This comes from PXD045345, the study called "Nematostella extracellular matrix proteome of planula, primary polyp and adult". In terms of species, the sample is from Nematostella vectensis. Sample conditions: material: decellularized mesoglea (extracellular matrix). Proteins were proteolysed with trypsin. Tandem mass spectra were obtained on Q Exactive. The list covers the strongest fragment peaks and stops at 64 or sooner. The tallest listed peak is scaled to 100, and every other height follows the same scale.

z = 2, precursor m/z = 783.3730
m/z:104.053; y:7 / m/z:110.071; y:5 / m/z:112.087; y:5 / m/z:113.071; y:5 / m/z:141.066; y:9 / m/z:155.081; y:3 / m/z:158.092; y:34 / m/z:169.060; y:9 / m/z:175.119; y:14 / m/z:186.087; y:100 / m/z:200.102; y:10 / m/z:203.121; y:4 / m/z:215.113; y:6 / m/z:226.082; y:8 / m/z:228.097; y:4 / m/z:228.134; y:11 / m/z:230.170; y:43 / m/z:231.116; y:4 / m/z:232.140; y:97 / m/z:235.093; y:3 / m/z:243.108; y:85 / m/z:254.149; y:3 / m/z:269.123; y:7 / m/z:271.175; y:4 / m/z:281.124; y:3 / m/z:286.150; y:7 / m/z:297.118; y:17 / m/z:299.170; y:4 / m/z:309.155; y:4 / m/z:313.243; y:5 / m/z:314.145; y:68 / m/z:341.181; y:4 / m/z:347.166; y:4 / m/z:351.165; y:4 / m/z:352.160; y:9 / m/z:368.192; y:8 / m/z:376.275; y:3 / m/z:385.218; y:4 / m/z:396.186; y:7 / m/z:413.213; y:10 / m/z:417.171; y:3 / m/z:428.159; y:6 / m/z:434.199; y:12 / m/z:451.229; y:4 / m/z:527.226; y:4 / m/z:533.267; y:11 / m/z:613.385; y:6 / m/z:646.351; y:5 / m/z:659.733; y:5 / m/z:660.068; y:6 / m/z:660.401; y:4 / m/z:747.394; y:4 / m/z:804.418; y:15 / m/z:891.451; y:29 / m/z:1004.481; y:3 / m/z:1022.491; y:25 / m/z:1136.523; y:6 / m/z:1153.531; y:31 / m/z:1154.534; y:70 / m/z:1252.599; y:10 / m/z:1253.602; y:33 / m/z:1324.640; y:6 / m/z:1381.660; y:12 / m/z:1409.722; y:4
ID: NAGAVMMSGTIVSDGR, 0.99
Elemental formula: C62H108N20O23S2
Precursor mass error: -1.5 ppm
Explained intensity: 70%
Bond coverage: 14 of 15
Source protein: Complement component C3 (NvC3-1, B9X080)
Protein positions: 638-653
Measured neutral mass: 1564.731 Da
Peak assignments: {"y1+": 175.119, "y2+": 232.140, "y3+": 347.166, "y4+": 434.199, "y5+": 533.267, "y6+": 646.351, "y7+": 747.394, "y8+": 804.418, "y9+": 891.451, "y10+": 1022.491, "y11+": 1153.531, "y12+": 1252.599, "b2+": 186.087, "b3+": 243.108, "b4+": 314.145, "b5+": 413.213, "y4-NH3+": 417.171, "y10-H2O+": 1004.481, "b2-NH3+": 169.060, "b3-NH3+": 226.082, "b4-NH3+": 297.118, "b5-NH3+": 396.186, "b6-NH3+": 527.226, "a2+": 158.092, "a3+": 215.113, "a4+": 286.150, "a5+": 385.218, "internal AGA": 200.102, "internal VM-CO": 203.121, "internal GAV": 228.134, "internal VM": 231.116, "internal AGAV": 299.170, "immonium M": 104.053, "immonium R-NH3": 112.087}